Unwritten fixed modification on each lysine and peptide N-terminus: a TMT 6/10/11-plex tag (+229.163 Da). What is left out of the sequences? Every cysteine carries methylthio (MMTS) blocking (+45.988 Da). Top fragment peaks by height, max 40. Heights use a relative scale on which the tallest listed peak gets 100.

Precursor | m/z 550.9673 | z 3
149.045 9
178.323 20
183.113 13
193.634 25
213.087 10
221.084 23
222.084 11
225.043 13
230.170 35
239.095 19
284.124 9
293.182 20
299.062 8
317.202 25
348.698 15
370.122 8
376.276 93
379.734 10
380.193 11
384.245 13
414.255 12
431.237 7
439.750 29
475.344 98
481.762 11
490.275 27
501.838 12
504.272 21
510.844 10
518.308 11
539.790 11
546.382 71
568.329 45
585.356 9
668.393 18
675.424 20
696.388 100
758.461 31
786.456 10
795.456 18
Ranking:
1) SPPGQVT(ph)EAVK (0.99)
Modifications: phosphorylation on T7; Elemental formula: C64[13C]8H122N15[15N]2O24P; Calculated mass: 1649.8795 Da; Error: +0.3 ppm; Matched intensity: 62%; Backbone bonds with an ion: 9 of 10; From protein: Aldo-keto reductase family 1 member B1 (Akr1b1, P45376); Position in protein: 23-33; Protein's organism: Mus musculus; Order not shown by the fragments: P3-G4
Assignments:
- 696.388: b_5
- 475.344: y_2
- 376.276: y_1
- 546.382: y_3
- 568.329: b_4
- 230.170: tag ion
- 758.461: y_5-H3PO4
- 317.202: b_1
- 675.424: y_4
- 795.456: b_6
- 668.393: a_5
- 414.255: b_2
- 380.193: internal PPGQ
- 518.308: prec-H3PO4+++
- 379.734: y_5-H3PO4++

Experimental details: Origin (species): Mus musculus. Sample conditions: strain: C57BL/6J; material: quadriceps muscle; extract: TiO2 phosphopeptide enrichment (acetyl-lysine flow-through); sex: male; mixed groups: young, aged, aged + Corylin, pooled reference. Cleaved with trypsin. The data come from Orbitrap Fusion Lumos.